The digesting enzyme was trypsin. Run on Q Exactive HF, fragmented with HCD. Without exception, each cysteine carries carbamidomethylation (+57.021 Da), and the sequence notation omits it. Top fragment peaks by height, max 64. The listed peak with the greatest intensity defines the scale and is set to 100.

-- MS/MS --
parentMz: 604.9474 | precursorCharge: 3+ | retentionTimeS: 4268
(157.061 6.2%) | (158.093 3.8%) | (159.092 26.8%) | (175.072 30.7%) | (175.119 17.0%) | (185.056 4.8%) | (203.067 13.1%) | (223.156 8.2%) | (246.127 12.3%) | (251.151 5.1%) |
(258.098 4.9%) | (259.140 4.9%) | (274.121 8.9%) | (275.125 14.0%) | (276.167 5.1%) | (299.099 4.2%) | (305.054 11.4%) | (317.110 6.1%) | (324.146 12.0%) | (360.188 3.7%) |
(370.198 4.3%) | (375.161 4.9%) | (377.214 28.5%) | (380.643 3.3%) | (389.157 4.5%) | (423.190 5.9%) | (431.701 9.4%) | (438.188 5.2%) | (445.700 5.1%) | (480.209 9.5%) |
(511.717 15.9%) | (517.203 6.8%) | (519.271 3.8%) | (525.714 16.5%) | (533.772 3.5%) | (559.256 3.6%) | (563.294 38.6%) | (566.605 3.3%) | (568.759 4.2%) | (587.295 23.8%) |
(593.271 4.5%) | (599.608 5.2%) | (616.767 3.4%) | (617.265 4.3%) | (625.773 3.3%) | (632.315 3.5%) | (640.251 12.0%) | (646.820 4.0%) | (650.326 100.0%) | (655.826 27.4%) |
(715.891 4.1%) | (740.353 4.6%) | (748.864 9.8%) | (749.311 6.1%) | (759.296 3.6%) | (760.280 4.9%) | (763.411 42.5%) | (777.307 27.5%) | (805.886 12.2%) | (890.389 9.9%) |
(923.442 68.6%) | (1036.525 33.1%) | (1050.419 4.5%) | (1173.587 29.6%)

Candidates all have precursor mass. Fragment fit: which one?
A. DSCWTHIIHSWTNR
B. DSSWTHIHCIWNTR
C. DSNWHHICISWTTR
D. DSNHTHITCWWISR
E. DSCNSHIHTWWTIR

C
Series b and y, matched ions: 3 for A, 4 for B, 23 for C, 5 for D and 3 for E.

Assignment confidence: almost certain, 99%
Peak annotations:
mz,ion
158.093,y1-NH3
159.092,imm. W
175.072,a2
175.119,y1
185.056,b2-H2O
203.067,b2
223.156,int(HI-CO)
246.127,int(IC-CO)
251.151,int(HI)
259.140,y2-NH3
274.121,int(IC)
275.125,int(HH)
276.167,y2
299.099,b3-H2O
317.110,b3
324.146,int(WH)
360.188,y3-NH3
377.214,y3
380.643,b6-NH3++
389.157,b6++
438.188,int(NWH)
445.700,b7++
517.203,b8-NH3++
525.714,b8++
563.294,y4
566.605,y13+++
587.295,y9++
616.767,b10-H2O++
617.265,b10-NH3++
625.773,b10++
632.315,y5-H2O
640.251,b5
646.820,y10-H2O++
650.326,y5
655.826,y10++
740.353,y11-NH3++
748.864,y11++
749.311,a6
759.296,b6-H2O
760.280,b6-NH3
763.411,y6
777.307,b6
805.886,y12++
890.389,b7
923.442,y7
1036.525,y8
1050.419,b8
1173.587,y9